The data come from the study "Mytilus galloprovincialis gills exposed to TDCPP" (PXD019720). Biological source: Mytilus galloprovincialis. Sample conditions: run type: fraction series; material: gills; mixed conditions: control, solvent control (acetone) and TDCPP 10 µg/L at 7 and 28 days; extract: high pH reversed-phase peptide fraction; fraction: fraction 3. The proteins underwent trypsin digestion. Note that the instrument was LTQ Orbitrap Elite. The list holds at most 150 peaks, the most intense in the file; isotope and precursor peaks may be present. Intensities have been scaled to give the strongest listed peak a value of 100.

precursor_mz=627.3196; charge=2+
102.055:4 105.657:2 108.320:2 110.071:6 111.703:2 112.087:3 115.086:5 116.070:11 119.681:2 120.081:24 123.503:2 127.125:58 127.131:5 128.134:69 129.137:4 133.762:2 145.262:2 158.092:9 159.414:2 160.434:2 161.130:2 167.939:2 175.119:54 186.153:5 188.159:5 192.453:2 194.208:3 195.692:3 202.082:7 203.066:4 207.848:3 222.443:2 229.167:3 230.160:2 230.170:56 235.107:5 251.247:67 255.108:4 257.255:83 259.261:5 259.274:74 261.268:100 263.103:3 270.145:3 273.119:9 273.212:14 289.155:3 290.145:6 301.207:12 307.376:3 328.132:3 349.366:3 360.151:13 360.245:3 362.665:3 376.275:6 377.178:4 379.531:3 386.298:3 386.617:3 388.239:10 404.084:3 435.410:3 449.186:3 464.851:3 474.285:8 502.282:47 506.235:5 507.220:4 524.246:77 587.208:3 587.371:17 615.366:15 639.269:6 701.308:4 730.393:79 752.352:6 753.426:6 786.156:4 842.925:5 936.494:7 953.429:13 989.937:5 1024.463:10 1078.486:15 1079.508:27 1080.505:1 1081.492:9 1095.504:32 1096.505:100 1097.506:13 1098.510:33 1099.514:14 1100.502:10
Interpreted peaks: b5 = 730.393 | y4 = 524.246 | reporter = 128.134 | reporter = 127.125 | intact tag = 230.170 | y1 = 175.119 | b3 = 502.282 | imm(F) = 120.081 | a4 = 587.371 | b4 = 615.366 | a1 = 273.212 | y3-NH3 = 360.151 | y8 = 953.429 | b1 = 301.207 | b2 = 388.239 | y2-NH3 = 273.119 | y1-NH3 = 158.092 | a3 = 474.285 | y5 = 639.269 | y6 = 752.352 | y2 = 290.145 | reporter = 127.131 | y4-H2O = 506.235 | y4-NH3 = 507.220 | y3 = 377.178 | reporter = 129.137 | a2 = 360.245 | imm(R-NH3) = 112.087
Call: (tmt)-ASNIDFSDR (confident, 99%)
Modifications: a TMT 6/10/11-plex tag on the N-terminus | Formula: C50[13C]4H85N14[15N]O19 | Calculated monoisotopic mass: 1252.6251 Da | Bonds covered: 8 of 8 | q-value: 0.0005 | Protein: Dynactin 2 (MGAL_10B003874, A0A8B6GFK9) | Position in protein: 67-75 | Taxon: Mytilus galloprovincialis | Measured neutral mass: 1252.625 Da | Order not shown by the fragments: none